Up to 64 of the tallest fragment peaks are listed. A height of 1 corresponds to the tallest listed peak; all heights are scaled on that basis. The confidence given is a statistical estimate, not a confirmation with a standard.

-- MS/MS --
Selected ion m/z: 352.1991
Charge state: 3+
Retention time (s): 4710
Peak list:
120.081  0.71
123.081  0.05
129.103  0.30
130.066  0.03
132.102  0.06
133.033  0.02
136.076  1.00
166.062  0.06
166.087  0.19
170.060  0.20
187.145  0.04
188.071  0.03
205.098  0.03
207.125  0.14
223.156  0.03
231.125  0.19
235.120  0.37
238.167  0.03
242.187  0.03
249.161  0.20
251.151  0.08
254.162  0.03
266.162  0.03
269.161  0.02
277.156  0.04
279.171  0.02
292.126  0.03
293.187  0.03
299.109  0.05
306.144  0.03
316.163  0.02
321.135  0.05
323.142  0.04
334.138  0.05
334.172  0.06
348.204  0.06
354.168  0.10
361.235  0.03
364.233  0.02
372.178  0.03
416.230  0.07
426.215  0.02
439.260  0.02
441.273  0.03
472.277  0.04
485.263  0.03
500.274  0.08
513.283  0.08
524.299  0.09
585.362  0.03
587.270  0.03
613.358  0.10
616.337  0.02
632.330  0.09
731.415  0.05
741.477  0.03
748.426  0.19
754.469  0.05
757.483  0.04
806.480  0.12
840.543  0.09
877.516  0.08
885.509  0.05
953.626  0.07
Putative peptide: YIKHPHLF
Match probability: 99%
Lower-ranked matches: none
Mods: none | Molecular formula: C53H75N13O10 | Theoretical neutral mass: 1053.5760 Da | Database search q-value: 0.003 | Protein match: Deoxynucleotidyltransferase terminal-interacting protein 1 (DNTTIP1, Q9H147)
Annotation:
mz,ion
166.087,y1
279.171,y2
416.230,y3
513.283,y4
277.156,b2
524.299,b4-H2O
249.161,a2
348.204,int PHL
372.178,int HPH
485.263,int HPHL
500.274,int KHPH
120.081,immonium F
136.076,immonium Y

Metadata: The sample comes from Homo sapiens. Sample details: material: lung tumor tissue; clinical group: non-small cell lung carcinoma; extract: MHC class I immunoprecipitation (W6/32), eluted peptides. Protease digestion: not performed. Spectrometer: orbitrap.